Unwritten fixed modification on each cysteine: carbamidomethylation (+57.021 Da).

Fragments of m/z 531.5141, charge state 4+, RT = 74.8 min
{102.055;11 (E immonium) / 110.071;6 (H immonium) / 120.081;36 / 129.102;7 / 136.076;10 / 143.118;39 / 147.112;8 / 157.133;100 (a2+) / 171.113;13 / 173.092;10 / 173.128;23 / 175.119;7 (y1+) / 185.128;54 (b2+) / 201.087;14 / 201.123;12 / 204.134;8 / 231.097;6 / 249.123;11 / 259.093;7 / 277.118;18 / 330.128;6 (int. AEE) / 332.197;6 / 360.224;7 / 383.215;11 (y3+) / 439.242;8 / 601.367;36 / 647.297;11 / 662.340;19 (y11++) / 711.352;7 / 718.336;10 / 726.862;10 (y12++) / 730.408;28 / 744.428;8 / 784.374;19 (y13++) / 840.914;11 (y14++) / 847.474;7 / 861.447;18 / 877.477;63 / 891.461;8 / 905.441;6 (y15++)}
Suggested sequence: LAEELDEGELREQLDHAR [fairly high, 90%]
Modified residues: none | Monoisotopic mass: 2122.0291 Da | Error: -0.8 ppm | Precursor neutral mass: 2122.027 Da

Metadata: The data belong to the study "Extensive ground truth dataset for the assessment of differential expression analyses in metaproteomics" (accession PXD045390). Cleaved with trypsin. Spectra were acquired by HCD fragmentation; the instrument was Orbitrap Exploris 480.